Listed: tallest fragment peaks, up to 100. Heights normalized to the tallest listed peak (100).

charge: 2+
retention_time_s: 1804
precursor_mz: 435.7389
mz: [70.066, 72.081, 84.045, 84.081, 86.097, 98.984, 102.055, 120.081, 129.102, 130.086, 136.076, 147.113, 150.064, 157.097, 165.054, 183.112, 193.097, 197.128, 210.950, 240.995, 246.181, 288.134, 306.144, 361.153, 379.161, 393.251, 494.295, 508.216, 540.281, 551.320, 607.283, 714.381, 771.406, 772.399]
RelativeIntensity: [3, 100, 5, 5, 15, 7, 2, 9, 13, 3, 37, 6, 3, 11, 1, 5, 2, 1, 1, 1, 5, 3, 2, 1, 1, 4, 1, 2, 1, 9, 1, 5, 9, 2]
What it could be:
1. VGYGTFVK, probability 99%
Modifications: none | Molecular formula: C42H63N9O11 | Mass error: -1.7 ppm | Intensity explained: 81% | Bonds covered: 7 of 7 | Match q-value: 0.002 | Observed mass: 869.463 Da
Interpreted peaks:
m/z 72.081: Imm-V
m/z 136.076: Imm-Y
m/z 129.102: a_2
m/z 157.097: b_2
m/z 120.081: Imm-F
m/z 771.406: y_7
m/z 551.320: y_5
m/z 147.113: y_1
m/z 246.181: y_2
m/z 84.081: Imm-K-NH3
m/z 714.381: y_6
m/z 393.251: y_3
m/z 130.086: y_1-NH3
m/z 288.134: int(GTF-H2O)
m/z 306.144: int(GTF)
m/z 379.161: int(GYGT)
m/z 494.295: y_4
m/z 607.283: b_6-H2O

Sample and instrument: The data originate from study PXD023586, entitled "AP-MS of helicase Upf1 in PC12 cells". Conditions of this sample: organism: Rattus norvegicus; strain: PC12; material: cells; treatment: none (naive); extract: immunoprecipitate, on-bead tryptic digest; mixed pair: Upf1 IP (heavy 18O) and IgG control IP (light 16O). Protein digestion was performed with trypsin. The peptide ions were fragmented by HCD; the mass spectrometer was Q Exactive.